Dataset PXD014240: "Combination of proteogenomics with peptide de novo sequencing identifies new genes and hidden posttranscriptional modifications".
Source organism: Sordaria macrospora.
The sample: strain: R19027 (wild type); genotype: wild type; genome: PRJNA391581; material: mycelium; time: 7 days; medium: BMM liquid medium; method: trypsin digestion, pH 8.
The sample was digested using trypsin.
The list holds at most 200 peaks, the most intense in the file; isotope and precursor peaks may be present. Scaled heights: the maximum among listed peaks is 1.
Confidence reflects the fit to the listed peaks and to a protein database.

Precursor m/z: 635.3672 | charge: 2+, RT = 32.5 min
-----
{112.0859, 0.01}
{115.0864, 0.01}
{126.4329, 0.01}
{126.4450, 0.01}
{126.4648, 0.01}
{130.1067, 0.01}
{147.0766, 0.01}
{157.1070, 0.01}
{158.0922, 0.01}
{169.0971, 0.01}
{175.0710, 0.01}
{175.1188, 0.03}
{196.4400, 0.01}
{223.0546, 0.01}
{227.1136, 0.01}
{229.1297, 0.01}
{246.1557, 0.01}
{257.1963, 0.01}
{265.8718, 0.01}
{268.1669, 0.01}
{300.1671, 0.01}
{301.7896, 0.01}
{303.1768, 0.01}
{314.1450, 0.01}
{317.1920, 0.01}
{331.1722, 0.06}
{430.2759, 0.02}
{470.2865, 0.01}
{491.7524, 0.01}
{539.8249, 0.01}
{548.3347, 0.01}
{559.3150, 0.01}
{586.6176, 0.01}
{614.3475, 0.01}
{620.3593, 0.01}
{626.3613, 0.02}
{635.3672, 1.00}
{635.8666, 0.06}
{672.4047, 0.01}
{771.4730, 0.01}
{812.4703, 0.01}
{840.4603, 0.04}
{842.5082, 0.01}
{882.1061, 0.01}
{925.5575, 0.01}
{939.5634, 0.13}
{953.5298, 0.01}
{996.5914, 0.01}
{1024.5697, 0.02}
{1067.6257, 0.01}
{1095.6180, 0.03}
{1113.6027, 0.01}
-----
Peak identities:
y1 +R 175.12
y2 +A 246.16
y3 +A 317.19
y4 +L 430.28
y5 +E 559.32
y6 +L 672.40
y7 +V 771.47
y8 +A 842.51
y9 +P 939.56
y9++ 470.29
y10++ +R 548.33
b2 +SS 175.07
b3 +R 331.17
b8 840.46
b9 +L 953.53
b10 +A 1024.57
b11 +A 1095.62
y1-H2O 157.11
y1-NH3 158.09
y2-NH3 229.13
y3-NH3 300.17
y10-NH3++ 539.82
b3-NH3 314.15
a2 147.08
a3 303.18
a11 1067.63
parent-H2O++ 626.36
parent++ 635.37
int(PA) 169.10
int(PAV) 268.17
Imm-R-NH3 112.09
parent++ iso1 635.87
Ranking: {"SSRPAVLELAAR": "99%"}
Mods: none
Molecular formula: C54H96N18O17
Error: -0.2 ppm
Backbone bonds with an ion: 10 of 11
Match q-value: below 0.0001
Protein: Sugar phosphate phosphatase (SMACR_08203, A0A8S8ZD29)
Order not shown by the fragments: none